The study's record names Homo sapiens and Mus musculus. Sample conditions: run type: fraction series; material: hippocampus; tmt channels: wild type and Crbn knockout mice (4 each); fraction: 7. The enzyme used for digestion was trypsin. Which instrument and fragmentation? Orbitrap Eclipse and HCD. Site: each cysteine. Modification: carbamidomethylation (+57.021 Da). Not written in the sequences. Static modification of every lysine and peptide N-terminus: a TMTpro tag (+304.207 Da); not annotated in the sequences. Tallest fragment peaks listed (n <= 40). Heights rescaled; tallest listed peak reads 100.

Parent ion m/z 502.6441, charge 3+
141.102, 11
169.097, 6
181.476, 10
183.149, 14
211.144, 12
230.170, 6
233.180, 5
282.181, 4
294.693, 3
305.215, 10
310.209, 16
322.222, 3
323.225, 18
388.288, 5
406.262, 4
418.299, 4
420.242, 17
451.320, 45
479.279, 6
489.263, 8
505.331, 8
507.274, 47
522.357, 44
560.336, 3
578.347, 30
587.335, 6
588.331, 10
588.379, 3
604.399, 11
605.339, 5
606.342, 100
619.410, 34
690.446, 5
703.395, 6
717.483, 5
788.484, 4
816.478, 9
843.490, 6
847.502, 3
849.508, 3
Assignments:
- y_1, 451.32
- y_2, 522.36
- y_3, 619.41
- y_3²⁺, 310.21
- y_4, 690.45
- b_1, 420.24
- b_2, 507.27
- b_3, 606.34
- b_4, 703.40
- b_5, 816.48
- y_2-NH3, 505.33
- b_2-H2O, 489.26
- b_3-H2O, 588.33
- a_2, 479.28
- a_3, 578.35
- a_5, 788.48
- int(AP-CO), 141.10
- int(AP), 169.10
- int(PL-CO), 183.15
- int(PL), 211.14
- int(PLA), 282.18
- intact tag, 305.22
Proposed peptide: DSVPLAPAK - 0.99
Mass error: -0.4 ppm
Matched intensity: 81%
Cleavages seen: 8 of 8
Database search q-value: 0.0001
Protein: Microtubule-associated protein 6 (Map6, Q7TSJ2)
Residues: 676-684
Protein's organism: Mus musculus
Precursor neutral mass: 1504.910 Da